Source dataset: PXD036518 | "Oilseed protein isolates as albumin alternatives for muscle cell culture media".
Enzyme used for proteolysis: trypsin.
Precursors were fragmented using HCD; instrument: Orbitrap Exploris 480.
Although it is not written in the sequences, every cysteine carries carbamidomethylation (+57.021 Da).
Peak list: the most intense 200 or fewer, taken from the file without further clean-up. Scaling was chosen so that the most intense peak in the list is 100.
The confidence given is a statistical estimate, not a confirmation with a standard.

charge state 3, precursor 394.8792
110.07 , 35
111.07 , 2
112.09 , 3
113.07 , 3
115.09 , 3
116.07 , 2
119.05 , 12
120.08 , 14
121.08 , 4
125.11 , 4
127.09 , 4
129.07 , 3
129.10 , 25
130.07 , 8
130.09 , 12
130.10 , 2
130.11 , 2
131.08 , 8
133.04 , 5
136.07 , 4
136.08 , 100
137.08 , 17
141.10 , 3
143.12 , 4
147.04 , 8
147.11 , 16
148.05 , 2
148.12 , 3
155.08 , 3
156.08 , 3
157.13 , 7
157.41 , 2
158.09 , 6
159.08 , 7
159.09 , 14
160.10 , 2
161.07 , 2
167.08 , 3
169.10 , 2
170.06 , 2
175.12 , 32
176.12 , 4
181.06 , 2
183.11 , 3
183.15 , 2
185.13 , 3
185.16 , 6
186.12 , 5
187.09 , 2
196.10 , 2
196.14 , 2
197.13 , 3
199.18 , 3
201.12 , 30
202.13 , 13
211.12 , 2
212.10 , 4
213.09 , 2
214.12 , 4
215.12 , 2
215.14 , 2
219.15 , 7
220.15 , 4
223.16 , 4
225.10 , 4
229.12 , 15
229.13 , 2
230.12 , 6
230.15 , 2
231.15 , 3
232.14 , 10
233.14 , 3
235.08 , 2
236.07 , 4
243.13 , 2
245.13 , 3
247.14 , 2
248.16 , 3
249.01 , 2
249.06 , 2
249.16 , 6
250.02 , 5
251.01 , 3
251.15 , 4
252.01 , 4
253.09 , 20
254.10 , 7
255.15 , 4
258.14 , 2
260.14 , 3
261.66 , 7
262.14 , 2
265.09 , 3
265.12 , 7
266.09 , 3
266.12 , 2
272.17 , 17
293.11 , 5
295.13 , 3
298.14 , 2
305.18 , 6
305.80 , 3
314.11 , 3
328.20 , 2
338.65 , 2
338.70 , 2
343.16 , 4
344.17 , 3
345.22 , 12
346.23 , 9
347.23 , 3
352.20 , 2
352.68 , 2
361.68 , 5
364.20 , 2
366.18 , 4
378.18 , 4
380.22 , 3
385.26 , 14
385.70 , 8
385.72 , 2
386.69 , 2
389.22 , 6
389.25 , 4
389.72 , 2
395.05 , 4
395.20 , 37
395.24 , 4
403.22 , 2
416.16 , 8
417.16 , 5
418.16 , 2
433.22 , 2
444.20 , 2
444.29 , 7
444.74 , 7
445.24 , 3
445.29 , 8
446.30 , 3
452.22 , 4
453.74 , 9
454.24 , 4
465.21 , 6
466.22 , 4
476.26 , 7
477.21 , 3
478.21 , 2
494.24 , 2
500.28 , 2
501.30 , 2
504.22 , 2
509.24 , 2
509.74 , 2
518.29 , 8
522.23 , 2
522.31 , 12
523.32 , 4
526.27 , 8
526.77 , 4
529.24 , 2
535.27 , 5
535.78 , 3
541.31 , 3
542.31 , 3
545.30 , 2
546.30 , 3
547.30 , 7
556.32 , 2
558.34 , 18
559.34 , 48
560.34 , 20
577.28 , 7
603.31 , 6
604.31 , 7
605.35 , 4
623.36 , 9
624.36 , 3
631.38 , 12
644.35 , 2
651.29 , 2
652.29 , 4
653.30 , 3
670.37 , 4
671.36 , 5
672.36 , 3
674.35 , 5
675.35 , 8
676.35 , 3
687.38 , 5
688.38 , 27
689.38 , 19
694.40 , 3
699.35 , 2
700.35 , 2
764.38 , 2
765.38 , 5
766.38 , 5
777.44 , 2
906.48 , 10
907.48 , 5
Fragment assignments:
* 136.08 = Y immonium
* 110.07 = H immonium
* 175.12 = y1
* 272.17 = y2
* 137.08 = Y immonium M+1
* 385.26 = y3
* 522.31 = y4
* 906.48 = y8
* 453.74 = y8^2+
* 623.36 = y5
* 526.27 = y9-H2O^2+
* 444.74 = y8-H2O^2+
* 261.66 = y4^2+
* 158.09 = y1-NH3
* 249.16 = a2
* 389.22 = y7^2+
* 907.48 = y8 M+1
* 535.27 = y9^2+
* 526.77 = y9-H2O^2+ M+1
* 255.15 = y2-NH3
* 523.32 = y4 M+1
* 605.35 = y5-H2O
* 176.12 = y1 M+1
* 454.24 = y8^2+ M+1
* 694.40 = y6
* 380.22 = y7-H2O^2+
* 112.09 = R-NH3 immonium
* 624.36 = y5 M+1
* 535.78 = y9^2+ M+1
* 445.24 = y8-H2O^2+ M+1
* 777.44 = y7
* 111.07 = H immonium M+1
* 389.72 = y7^2+ M+1
* 338.70 = y6-H2O^2+
* 352.20 = internal-THL
Peptide matches:
#1 IYET[-18.0106]ATHLPR (confidence 85%)
Chemical formula: C54H83N15O15
Precursor mass error: -3.0 ppm
Backbone bonds with an ion: 9 of 9